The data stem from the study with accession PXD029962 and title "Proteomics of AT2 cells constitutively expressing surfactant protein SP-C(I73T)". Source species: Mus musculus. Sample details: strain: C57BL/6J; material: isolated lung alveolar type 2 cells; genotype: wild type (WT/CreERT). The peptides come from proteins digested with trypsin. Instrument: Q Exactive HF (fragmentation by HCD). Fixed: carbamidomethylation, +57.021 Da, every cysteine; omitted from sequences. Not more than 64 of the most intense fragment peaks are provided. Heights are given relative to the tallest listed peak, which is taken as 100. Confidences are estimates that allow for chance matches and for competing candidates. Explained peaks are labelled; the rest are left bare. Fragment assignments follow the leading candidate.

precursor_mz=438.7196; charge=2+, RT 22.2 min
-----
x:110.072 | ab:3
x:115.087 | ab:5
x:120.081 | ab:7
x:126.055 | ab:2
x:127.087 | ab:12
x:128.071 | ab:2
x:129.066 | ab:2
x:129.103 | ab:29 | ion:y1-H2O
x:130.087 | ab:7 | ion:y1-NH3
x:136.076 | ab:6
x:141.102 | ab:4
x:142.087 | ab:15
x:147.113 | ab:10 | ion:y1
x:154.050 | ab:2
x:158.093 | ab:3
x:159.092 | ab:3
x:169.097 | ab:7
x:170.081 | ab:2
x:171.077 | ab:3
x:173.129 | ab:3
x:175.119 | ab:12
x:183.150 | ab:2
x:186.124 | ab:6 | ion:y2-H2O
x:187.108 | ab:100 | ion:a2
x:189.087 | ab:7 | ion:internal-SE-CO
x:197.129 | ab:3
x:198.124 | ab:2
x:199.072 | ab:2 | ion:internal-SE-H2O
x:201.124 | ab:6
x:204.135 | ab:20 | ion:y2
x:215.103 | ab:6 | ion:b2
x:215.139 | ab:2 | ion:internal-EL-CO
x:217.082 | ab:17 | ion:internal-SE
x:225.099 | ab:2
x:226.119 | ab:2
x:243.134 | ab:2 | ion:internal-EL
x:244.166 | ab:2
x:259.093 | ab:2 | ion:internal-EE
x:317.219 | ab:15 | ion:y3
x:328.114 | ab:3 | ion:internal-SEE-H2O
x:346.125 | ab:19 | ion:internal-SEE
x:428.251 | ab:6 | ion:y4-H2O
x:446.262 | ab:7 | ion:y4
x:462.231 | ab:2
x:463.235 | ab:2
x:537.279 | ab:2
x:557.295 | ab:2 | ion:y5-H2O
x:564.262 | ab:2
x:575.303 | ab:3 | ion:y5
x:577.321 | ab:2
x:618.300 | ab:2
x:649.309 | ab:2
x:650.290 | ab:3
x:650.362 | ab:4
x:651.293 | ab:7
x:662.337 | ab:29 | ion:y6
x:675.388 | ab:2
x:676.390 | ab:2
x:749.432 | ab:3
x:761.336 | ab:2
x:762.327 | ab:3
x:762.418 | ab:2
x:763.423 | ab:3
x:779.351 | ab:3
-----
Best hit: DVSEELGK
ID confidence: near certain
Other candidates: none
Modifications: none
Calculated mass: 875.4236 Da
Precursor error: +1.2 ppm
Bonds covered: 6 of 7
From protein: Antiviral innate immune response receptor RIG-I (Rigi, Q6Q899)
Residues: 489-496
Organism: Mus musculus
Neutral mass: 875.425 Da
Stretches of unproven order: D1-V2